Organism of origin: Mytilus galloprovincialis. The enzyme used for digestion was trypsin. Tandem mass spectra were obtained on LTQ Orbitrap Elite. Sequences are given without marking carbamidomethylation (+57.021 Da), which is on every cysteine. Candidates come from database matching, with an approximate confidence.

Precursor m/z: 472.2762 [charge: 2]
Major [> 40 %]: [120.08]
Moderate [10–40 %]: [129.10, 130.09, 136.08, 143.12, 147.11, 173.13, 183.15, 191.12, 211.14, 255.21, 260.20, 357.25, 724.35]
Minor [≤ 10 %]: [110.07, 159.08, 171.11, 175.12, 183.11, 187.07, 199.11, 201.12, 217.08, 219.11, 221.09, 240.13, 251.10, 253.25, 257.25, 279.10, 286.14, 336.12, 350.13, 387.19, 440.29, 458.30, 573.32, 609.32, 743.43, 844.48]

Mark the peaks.
y1 +K = 147.11 | y2 +I = 260.20 | y3 +P = 357.25 | y4 +T = 458.30 | y5 +D = 573.32 | y7 +GL = 743.43 | y8 +T = 844.48 | b2 +VT = 201.12 | y1-H2O = 129.10 | y1-NH3 = 130.09 | y4-H2O = 440.29 | b2-H2O = 183.11 | b3-H2O = 240.13 | a2 = 173.13 | int(GLD) = 286.14 | int(TGLD) = 387.19

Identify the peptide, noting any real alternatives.
1) VTGLDTPIK | 0.99

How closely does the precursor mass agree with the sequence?
The m/z should be 472.2766 in theory, so the error is -0.8 ppm.

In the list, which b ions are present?
b2.